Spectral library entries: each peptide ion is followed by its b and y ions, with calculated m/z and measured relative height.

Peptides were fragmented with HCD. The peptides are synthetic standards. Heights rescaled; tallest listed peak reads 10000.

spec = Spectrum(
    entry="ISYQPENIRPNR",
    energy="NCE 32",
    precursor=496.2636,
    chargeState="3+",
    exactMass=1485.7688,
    mz_array=[175.119, 201.123, 385.225, 386.215, 449.746, 498.273, 562.302, 643.834, 687.350, 995.538],
    intensity_array=[400, 700, 600, 500, 200, 7998, 1700, 5200, 10000, 400],
    label=["y1", "b2", "y6++", "y3", "y7++", "y8++", "y9++", "y10++", "y11++", "y8"]
)

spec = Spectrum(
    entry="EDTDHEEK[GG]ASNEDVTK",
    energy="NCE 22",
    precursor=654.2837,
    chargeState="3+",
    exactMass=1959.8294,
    mz_array=[147.113, 245.077, 248.160, 347.229, 396.690, 432.209, 462.256, 549.720, 553.278, 585.239, 591.298, 598.210, 617.799, 628.755, 685.776, 705.341, 727.253, 750.850, 792.373, 807.811, 808.363, 856.296, 857.345, 858.887, 863.411, 907.869, 916.401],
    intensity_array=[1200, 1100, 1200, 1100, 400, 500, 600, 3999, 2800, 7100, 1300, 500, 600, 2400, 500, 4199, 400, 1200, 10000, 1600, 1500, 2100, 1300, 4399, 6401, 1000, 900],
    label=["y1", "b2", "y2", "y3", "y7++", "y8++", "y4", "b8++", "y9++", "b9++", "y5", "b5", "y10++", "b10++", "b11++", "y6", "b6", "y12++", "y7", "b13++", "y13++", "b7", "b14++", "y14++", "y8", "b15++", "y15++"]
)

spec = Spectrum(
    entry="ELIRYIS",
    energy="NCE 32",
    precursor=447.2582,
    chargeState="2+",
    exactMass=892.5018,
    mz_array=[106.050, 219.134, 243.134, 512.319, 538.298, 651.382, 675.382, 764.466, 788.466],
    intensity_array=[4419, 465, 1163, 2559, 3953, 10000, 3022, 1163, 698],
    label=["y1", "y2", "b2", "b4", "y4", "y5", "b5", "y6", "b6"]
)

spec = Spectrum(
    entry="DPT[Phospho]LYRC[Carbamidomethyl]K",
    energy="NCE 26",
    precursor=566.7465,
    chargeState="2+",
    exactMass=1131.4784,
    mz_array=[147.113, 213.087, 307.143, 370.200, 394.101, 463.245, 507.185, 509.233, 626.308, 739.392, 826.349, 920.406],
    intensity_array=[200, 500, 200, 300, 700, 600, 200, 10000, 2000, 1600, 100, 200],
    label=["y1", "b2", "y2", "y5++", "b3", "y3", "b4", "y7++", "y4", "y5", "b6", "y6"]
)

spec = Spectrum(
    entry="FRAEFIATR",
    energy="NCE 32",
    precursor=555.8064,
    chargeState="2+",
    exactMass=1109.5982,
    mz_array=[175.119, 304.177, 460.288, 504.257, 607.356, 651.325, 736.399, 764.409, 807.436, 835.446, 936.494],
    intensity_array=[6699, 1600, 1100, 2400, 3301, 2000, 2600, 2700, 10000, 3601, 1400],
    label=["y1", "b2", "y4", "b4", "y5", "b5", "y6", "b6", "y7", "b7", "b8"]
)

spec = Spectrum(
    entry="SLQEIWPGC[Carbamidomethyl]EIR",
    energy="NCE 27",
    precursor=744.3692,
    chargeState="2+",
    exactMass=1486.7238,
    mz_array=[175.119, 201.123, 288.203, 329.182, 366.179, 417.246, 458.225, 459.219, 571.309, 577.276, 634.298, 644.311, 731.350, 757.388, 854.441, 917.430, 1030.514, 1159.556, 1287.615],
    intensity_array=[400, 700, 200, 1200, 200, 100, 3401, 600, 1600, 100, 600, 500, 10000, 900, 100, 8398, 2100, 2000, 400],
    label=["y1", "b2", "y2", "b3", "y6++", "y3", "b4", "y7++", "b5", "y4", "y5", "y10++", "y6", "b6", "b7", "y7", "y8", "y9", "y10"]
)

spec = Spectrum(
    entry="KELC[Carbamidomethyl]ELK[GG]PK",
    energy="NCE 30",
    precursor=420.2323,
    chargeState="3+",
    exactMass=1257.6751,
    mz_array=[147.113, 244.166, 258.145, 266.133, 371.229, 486.303, 531.260, 599.388, 660.302, 728.430, 773.386],
    intensity_array=[1600, 10000, 500, 200, 1700, 4600, 1700, 1200, 2500, 400, 1300],
    label=["y1", "y2", "b2", "b4++", "b3", "y3", "b4", "y4", "b5", "y5", "b6"]
)

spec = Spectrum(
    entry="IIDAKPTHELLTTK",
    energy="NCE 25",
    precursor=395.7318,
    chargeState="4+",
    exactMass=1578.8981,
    mz_array=[147.113, 227.175, 248.160, 335.850, 342.202, 347.198, 349.208, 389.896, 413.575, 421.243, 438.751, 451.917, 462.292, 471.766, 489.612, 503.272, 520.293, 559.814, 575.376, 584.340, 619.859, 677.372, 704.419, 841.478, 1005.536, 1039.578],
    intensity_array=[800, 1000, 600, 200, 1000, 300, 1500, 300, 2500, 1000, 300, 5698, 1200, 400, 10000, 1300, 5898, 500, 1100, 1100, 2100, 4099, 1300, 600, 100, 1200],
    label=["y1", "b2", "y2", "b9+++", "b3", "y9+++", "y3", "y10+++", "y11+++", "y7++", "b8++", "y12+++", "y4", "y8++", "y13+++", "b9++", "y9++", "b10++", "y5", "y10++", "y11++", "y12++", "y6", "y7", "b9", "y9"]
)

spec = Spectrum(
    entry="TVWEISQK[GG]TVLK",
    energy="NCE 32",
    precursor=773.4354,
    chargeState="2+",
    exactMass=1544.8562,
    mz_array=[147.113, 201.123, 260.197, 359.265, 387.203, 460.313, 515.816, 516.245, 673.377, 702.451, 830.509, 917.541, 1030.625, 1159.668, 1345.747],
    intensity_array=[2000, 2600, 1200, 500, 2100, 1500, 600, 3000, 2300, 1899, 1801, 10000, 7202, 5000, 3401],
    label=["y1", "b2", "y2", "y3", "b3", "y4", "y8++", "b4", "y10++", "y5", "y6", "y7", "y8", "y9", "y10"]
)

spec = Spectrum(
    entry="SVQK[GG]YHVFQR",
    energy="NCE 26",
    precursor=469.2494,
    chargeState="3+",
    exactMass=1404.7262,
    mz_array=[175.119, 187.108, 303.178, 315.166, 343.690, 425.222, 429.217, 450.246, 546.291, 549.314, 557.304, 610.320, 659.854, 686.373, 849.437],
    intensity_array=[400, 3000, 300, 300, 400, 1100, 200, 2600, 4399, 1300, 200, 10000, 600, 900, 900],
    label=["y1", "b2", "y2", "b3", "y5++", "y6++", "b6++", "y3", "y7++", "y4", "b4", "y8++", "y9++", "y5", "y6"]
)

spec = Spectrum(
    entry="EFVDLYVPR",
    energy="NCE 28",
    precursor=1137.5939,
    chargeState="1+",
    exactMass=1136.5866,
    mz_array=[175.119, 272.172, 371.240, 491.214, 534.303, 604.298, 647.388, 762.414, 767.361, 866.429, 1008.551],
    intensity_array=[200, 1500, 300, 300, 500, 800, 10000, 300, 1801, 700, 1200],
    label=["y1", "y2", "y3", "b4", "y4", "b5", "y5", "y6", "b6", "b7", "y8"]
)

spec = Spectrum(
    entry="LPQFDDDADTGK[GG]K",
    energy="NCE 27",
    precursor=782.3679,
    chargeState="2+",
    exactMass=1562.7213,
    mz_array=[147.113, 211.144, 339.203, 446.272, 486.271, 547.320, 601.298, 662.347, 677.299, 716.325, 725.826, 733.384, 831.352, 848.411, 963.438, 1017.416, 1078.465, 1225.533, 1353.592],
    intensity_array=[300, 600, 800, 400, 500, 2000, 400, 400, 800, 500, 10000, 800, 300, 900, 1000, 1000, 2100, 2800, 1000],
    label=["y1", "b2", "b3", "y3", "b4", "y4", "b5", "y5", "y11++", "b6", "y12++", "y6", "b7", "y7", "y8", "b9", "y9", "y10", "y11"]
)